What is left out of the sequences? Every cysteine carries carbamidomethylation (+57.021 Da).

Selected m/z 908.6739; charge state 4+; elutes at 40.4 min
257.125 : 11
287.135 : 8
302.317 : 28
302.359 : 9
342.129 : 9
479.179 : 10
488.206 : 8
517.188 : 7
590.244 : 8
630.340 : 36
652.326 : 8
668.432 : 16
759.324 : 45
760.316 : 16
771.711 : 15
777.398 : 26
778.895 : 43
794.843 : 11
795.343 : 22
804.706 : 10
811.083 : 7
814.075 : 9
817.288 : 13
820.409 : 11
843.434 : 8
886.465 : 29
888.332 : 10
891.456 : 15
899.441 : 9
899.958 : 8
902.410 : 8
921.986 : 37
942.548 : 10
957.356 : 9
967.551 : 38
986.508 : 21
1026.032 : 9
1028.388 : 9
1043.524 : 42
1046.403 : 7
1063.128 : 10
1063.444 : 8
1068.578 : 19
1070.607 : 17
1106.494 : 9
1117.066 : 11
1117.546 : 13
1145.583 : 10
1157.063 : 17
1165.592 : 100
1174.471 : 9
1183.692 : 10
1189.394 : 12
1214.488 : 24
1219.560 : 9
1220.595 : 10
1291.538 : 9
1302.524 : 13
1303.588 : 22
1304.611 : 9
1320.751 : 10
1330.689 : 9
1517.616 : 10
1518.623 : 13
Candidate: SGAADDGQDASAQQPFNEASSNYHIQALKPLMNR (prob. 99%)
Modifications: none
Elemental formula: C152H235N47O55S
Matched intensity: 46%
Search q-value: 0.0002
Observed mass: 3630.666 Da
Explained peaks:
257.125  internal QQ
287.135  b4
517.188  b6
630.340  y5
777.398  y20^3
817.288  b9
886.465  y15^2
888.332  b10
921.986  y16^2
942.548  y8
957.356  b11-18
986.508  y17^2
1028.388  b12-18
1043.524  y18^2
1046.403  b12
1070.607  y9
1117.066  y19^2
1157.063  y20-17^2
1165.592  y20^2
1174.471  b13
1183.692  y10
1220.595  y21-18^2
1302.524  b14
1320.751  y11

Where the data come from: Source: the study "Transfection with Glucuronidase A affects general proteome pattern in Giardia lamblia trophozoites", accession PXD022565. Sample organism: Giardia duodenalis assemblage B. Experimental condition: strain: WBC6; material: trophozoites; genotype: wild type (untransfected); medium: modified TYI-S-33. Enzymatic digestion was performed using trypsin. The peptide ions were fragmented by HCD; the mass spectrometer was Q Exactive HF.